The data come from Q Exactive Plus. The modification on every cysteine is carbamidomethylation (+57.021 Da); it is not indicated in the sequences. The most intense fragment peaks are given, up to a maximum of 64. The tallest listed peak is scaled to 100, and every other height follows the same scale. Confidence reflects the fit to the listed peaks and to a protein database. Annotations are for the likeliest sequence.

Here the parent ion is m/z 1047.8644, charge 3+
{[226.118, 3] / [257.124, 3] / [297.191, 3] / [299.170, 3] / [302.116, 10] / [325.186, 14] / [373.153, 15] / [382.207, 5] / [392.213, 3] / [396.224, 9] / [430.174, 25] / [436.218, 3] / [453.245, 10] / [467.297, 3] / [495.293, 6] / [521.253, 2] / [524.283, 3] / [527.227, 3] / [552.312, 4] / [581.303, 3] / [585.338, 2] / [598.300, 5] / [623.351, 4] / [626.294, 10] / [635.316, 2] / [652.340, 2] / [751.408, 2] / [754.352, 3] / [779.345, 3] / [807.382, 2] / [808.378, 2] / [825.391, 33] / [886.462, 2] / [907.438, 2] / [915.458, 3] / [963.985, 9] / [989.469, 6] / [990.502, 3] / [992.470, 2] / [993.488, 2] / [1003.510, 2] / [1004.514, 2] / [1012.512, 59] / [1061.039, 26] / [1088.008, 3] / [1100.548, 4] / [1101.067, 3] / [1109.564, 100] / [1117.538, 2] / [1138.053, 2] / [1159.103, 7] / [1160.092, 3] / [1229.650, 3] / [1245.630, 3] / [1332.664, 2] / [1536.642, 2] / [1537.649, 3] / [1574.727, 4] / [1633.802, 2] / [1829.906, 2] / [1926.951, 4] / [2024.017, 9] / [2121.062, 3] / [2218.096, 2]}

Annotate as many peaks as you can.
392.213 -> y4; 521.253 -> y5 +E; 779.345 -> y7 +EE; 989.469 -> y9 +PI; 1117.538 -> y10 +Q; 1245.630 -> y11 +K; 1332.664 -> y12 +S; 1633.802 -> y15 +ATE; 1829.906 -> y17 +PV; 915.458 -> y17 2+; 1926.951 -> y18 +P; 963.985 -> y18 2+; 2024.017 -> y19 +P; 1012.512 -> y19 2+; 2121.062 -> y20 +P; 1061.039 -> y20 2+; 1109.564 -> y21 2+ +P; 1159.103 -> y22 2+ +V; 302.116 -> b2 +(+42.01)-MQ; 373.153 -> b3 +A; 430.174 -> b4 +G; 527.227 -> b5 +P; 626.294 -> b6 +V; 754.352 -> b7 +Q; 825.391 -> b8 +A; 807.382 -> b8-H2O; 907.438 -> b9-NH3; 1003.510 -> b10-H2O; 1100.548 -> b11-H2O; 598.300 -> a6; 226.118 -> internal-QP; 257.124 -> internal-QAG; 299.170 -> internal-VQA; 325.186 -> internal-PVQ; 382.207 -> internal-GPVQ; 396.224 -> internal-PVQA; 467.297 -> internal-KQPI; 495.293 -> internal-PVQAV; 585.338 -> internal-PPPPPV; 1004.514 -> b10-H2O 13C

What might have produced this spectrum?
1) (+42.01)-MQAGPVQAVPPPPPVATESKQPIEEEASSK - secure, 99%

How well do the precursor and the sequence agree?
+0.4 ppm, based on a calculated m/z of 1047.8639.

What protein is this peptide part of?
Splicing factor 3A subunit 1 (Sf3a1, Q8K4Z5), residues 1 to 30.